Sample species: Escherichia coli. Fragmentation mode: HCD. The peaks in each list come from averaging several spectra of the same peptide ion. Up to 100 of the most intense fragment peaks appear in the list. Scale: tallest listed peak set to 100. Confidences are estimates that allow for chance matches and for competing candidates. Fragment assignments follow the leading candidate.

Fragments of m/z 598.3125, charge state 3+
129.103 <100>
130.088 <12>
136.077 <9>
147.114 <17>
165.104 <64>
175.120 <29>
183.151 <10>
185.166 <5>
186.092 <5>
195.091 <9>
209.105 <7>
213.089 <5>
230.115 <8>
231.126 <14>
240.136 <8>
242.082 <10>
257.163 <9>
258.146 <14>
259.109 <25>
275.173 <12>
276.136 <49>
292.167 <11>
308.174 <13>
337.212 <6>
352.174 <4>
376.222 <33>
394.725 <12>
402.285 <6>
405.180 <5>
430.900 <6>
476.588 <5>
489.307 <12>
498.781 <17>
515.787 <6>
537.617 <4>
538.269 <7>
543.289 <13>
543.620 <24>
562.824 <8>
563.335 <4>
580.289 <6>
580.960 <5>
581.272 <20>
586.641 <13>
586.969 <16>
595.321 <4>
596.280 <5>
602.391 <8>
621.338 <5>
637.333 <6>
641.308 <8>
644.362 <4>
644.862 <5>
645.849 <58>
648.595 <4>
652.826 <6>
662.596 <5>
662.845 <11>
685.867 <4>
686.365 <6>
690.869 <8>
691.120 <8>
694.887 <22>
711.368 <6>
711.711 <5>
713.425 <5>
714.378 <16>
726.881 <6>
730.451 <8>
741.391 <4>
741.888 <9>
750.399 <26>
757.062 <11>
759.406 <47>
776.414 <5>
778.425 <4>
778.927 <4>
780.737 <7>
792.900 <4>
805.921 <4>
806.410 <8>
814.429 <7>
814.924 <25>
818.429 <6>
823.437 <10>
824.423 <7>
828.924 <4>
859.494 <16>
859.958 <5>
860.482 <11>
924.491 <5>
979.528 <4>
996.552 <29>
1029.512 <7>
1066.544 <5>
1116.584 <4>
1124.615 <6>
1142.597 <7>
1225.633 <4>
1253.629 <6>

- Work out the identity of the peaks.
  y1 +K (147.114); y2 +Q (275.173); y3 +T (376.222); y4 +I (489.307); y5 +L (602.391); y6 +Q (730.451); y7 +E (859.494); y8 +H (996.552); y8^2 (498.781); y9^2 +K (562.824); y10^2 +Y (644.362); y11^2 +T (694.887); y12^2 +E (759.406); y13^2 +Q (823.437); b2 +FQ (276.136); b3 +E (405.180); b9^2 (596.280); b10^2 +L (652.826); y1-H2O (129.103); y1-NH3 (130.088); y2-H2O (257.163); y2-NH3 (258.146); y6-NH3 (713.425); y8-NH3 (979.528); y11-NH3^2 (686.365); y12-H2O^2 (750.399); y13-H2O^2 (814.429); b2-NH3 (259.109); Y immonium (136.077); y10^2 isotope (644.862)

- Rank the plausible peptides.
  FQETYKHEQLITQK
Confidence in the match: secure, 99%
Other possibilities: none in contention

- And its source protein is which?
  Bacterial non-heme ferritin (ftnA, P0A998), residues 87 to 100.

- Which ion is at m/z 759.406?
  What appears at m/z 759.406 is y12^2, namely the last 12 residues (ETYKHEQLITQK), charge 2+.